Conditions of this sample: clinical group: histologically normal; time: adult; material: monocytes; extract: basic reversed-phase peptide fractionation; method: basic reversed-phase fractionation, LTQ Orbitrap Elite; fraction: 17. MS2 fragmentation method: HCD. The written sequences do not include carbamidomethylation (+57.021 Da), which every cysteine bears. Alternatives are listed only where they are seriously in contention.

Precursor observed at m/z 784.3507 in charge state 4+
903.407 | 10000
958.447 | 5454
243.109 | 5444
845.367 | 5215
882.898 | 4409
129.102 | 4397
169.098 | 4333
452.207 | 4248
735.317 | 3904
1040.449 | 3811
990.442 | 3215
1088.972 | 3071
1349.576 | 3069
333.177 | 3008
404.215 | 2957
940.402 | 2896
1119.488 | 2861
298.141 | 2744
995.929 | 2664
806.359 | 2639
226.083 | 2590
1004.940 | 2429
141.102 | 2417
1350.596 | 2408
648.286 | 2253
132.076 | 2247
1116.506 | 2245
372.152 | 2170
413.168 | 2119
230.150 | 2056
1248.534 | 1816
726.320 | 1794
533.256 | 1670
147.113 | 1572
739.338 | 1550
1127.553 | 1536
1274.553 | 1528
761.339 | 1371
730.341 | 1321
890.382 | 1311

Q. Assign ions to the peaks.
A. y1-H2O = 129.102; int PA-CO = 141.102; y1 = 147.113; int PA = 169.098; b2-NH3 = 226.083; int TK = 230.150; b2 = 243.109; int PAE = 298.141; y3 = 333.177; b3 = 372.152; y4 = 404.215; int PAEN[Deamidated] = 413.168; y9²⁺ = 452.207; y5 = 533.256; y6 = 648.286; y21³⁺ = 726.320; b6 = 730.341; y7 = 735.317; y14²⁺ = 739.338; y8 = 806.359; b7 = 845.367; y17²⁺ = 882.898; y9 = 903.407; y18²⁺ = 940.402; b8 = 958.447; y10 = 990.442; y19-H2O²⁺ = 995.929; y19²⁺ = 1004.940; y20²⁺ = 1040.449; y21²⁺ = 1088.972; b20²⁺ = 1116.506; y11 = 1119.488; y12 = 1248.534; y13 = 1349.576

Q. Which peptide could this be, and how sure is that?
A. NQETKEDLPAEN[Deamidated]GETKTEESPASDEAGEK (prob. 99%)

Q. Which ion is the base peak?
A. Ion y9 is the peak at m/z 903.407: the last 9 residues (PASDEAGEK), charge 1+.

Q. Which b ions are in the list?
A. b2, b3, b6, b7, b8 and b20.